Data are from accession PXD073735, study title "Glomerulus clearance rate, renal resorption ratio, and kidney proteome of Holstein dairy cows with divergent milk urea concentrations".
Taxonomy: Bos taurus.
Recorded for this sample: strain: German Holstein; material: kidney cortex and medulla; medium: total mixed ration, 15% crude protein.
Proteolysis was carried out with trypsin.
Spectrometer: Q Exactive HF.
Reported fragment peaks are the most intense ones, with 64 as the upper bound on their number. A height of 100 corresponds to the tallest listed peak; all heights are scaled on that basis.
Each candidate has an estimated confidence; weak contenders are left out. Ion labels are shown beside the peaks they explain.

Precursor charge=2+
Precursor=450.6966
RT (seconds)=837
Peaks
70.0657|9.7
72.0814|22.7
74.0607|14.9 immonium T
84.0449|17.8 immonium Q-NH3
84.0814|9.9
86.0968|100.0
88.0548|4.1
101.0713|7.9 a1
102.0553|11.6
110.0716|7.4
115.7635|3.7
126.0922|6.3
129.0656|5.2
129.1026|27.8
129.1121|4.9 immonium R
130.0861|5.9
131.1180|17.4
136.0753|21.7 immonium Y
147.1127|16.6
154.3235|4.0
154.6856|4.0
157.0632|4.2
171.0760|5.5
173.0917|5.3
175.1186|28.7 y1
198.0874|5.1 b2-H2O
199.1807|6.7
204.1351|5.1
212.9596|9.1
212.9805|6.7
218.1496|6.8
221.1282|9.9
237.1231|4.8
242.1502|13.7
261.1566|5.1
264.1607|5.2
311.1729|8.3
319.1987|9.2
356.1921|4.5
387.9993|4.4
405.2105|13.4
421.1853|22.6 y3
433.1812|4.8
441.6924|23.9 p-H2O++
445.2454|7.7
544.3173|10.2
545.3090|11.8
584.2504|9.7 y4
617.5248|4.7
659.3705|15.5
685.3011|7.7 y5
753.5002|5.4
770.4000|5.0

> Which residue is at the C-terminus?
R, arginine.

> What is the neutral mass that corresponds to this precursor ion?
Taking the proton mass 1.00728 off the m/z and then multiplying by 2 gives 899.379 Da.

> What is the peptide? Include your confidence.
QSTYMDR (confidence 0.95)

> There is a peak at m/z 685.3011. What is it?
m/z 685.3011 corresponds to y5, i.e. the last 5 residues (TYMDR), charge 1+.

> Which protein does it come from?
Phospholipase ABHD3 (ABHD3, Q0VC00), residues 386 to 392.

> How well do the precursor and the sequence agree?
The expected m/z is 450.6976, making the error -2.3 ppm.

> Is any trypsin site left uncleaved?
No site was missed.